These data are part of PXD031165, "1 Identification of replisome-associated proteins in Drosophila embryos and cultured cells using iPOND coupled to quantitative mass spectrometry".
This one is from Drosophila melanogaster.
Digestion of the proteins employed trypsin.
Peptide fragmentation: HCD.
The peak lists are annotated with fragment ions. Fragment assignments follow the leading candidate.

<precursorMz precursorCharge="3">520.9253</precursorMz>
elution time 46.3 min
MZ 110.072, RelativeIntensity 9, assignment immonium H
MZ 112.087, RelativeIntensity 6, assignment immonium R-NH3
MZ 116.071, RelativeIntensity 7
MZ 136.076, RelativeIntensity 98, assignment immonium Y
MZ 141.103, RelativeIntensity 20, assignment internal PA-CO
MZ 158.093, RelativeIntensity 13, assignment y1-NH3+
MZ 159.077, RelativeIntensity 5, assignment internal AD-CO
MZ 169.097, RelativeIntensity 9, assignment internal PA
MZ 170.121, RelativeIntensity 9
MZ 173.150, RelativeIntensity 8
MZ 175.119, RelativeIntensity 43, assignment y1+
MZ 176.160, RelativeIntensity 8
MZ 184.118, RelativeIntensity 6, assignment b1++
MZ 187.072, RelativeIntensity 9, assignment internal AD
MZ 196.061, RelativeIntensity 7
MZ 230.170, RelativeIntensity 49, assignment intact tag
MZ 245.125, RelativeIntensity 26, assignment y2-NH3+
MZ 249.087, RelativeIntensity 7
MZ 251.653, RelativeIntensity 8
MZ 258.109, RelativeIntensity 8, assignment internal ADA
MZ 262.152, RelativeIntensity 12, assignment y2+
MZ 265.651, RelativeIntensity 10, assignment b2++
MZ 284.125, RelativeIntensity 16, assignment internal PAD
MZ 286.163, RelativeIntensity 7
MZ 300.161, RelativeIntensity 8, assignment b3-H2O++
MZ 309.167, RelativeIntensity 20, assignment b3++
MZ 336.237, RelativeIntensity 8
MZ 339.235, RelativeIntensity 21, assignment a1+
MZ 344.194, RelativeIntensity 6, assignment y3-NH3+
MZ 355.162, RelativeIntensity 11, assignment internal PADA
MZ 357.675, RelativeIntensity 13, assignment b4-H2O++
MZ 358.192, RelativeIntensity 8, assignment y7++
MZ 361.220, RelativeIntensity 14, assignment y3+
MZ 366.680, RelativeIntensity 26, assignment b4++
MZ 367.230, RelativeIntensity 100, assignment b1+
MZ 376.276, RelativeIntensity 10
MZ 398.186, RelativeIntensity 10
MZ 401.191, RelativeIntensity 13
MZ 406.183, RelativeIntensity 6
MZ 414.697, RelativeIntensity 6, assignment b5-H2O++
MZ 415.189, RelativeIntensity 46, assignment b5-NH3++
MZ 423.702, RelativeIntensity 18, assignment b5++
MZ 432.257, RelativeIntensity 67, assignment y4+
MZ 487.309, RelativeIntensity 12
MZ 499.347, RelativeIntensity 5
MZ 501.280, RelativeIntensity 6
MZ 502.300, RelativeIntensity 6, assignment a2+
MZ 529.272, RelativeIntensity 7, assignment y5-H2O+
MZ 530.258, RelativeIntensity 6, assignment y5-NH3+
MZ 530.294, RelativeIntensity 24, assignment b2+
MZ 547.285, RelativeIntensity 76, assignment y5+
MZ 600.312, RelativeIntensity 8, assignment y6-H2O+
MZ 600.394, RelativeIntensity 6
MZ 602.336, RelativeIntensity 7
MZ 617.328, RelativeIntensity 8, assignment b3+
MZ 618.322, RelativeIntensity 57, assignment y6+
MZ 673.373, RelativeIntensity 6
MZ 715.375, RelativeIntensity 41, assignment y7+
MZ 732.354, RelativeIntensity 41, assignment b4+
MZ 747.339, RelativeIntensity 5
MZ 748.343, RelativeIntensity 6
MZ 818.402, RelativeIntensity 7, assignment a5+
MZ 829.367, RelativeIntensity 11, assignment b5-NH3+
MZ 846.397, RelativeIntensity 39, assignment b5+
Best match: [TMT6plex]-HYSDNPADAVSR
Posterior probability: 99%
PTMs: a TMT 6/10/11-plex tag on the N-terminus | Molecular formula: C63[13C]4H102N19[15N]O23 | Mass error: +0.6 ppm | Share of listed intensity explained: 86% | Bonds covered: 11 of 11 | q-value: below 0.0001 | Organism: Drosophila melanogaster | Neutral mass: 1559.754 Da